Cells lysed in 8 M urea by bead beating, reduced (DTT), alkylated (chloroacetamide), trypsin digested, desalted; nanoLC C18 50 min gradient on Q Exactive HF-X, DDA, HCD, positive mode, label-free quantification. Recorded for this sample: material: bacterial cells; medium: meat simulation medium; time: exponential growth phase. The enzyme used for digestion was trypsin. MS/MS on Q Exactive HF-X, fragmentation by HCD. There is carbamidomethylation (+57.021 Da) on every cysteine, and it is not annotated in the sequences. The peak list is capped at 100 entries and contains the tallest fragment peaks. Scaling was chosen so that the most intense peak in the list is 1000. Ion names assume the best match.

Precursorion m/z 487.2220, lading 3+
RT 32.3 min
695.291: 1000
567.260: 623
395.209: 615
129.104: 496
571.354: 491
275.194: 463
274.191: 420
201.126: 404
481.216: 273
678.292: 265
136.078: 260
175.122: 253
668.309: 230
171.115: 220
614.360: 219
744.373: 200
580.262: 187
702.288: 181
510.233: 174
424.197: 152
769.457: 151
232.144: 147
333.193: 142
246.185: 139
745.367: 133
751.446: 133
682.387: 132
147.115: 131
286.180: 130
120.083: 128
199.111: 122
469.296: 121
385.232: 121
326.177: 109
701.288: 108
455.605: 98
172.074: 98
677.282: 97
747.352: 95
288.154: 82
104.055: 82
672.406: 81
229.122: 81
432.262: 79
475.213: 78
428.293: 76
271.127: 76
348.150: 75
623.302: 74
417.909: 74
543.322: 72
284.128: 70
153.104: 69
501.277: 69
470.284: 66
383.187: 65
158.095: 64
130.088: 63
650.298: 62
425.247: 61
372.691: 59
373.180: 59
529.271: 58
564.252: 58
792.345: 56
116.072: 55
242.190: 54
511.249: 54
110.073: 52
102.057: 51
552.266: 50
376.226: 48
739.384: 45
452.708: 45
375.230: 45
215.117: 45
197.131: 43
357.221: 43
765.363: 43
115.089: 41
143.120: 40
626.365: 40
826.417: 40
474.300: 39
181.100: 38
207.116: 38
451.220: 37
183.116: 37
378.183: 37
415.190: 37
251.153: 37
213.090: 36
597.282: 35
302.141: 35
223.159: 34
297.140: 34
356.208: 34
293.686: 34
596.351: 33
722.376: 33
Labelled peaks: 175.122 [y1 +R], 232.144 [y2 +G], 395.209 [y3 +Y], 510.233 [y4 +D], 567.260 [y5 +G], 668.309 [y6 +T], 765.363 [y7 +P], 383.187 [y7++], 288.154 [b2 +MR], 451.220 [b3 +Y], 580.262 [b4 +E], 695.291 [b5 +D], 348.150 [b5++], 792.345 [b6 +P], 158.095 [y1-NH3], 215.117 [y2-NH3], 378.183 [y3-NH3], 650.298 [y6-H2O], 747.352 [y7-H2O], 271.127 [b2-NH3], 677.282 [b5-H2O], 552.266 [a4], 481.216 [precursor-H2O+++], 564.252 [internal RYED], 102.057 [imm(E)], 104.055 [imm(M)], 136.078 [imm(Y)]
Likeliest peptide: MRYEDPTGDYGR (prob. 0.99)
Formula: C61H90N18O22S; Calculated mass: 1458.6198 Da; Precursor error: +16.7 ppm; Matched intensity: 38%; Bonds covered: 10 of 11; Measured neutral mass: 1458.644 Da; Residues whose order the peaks leave open: M1-R2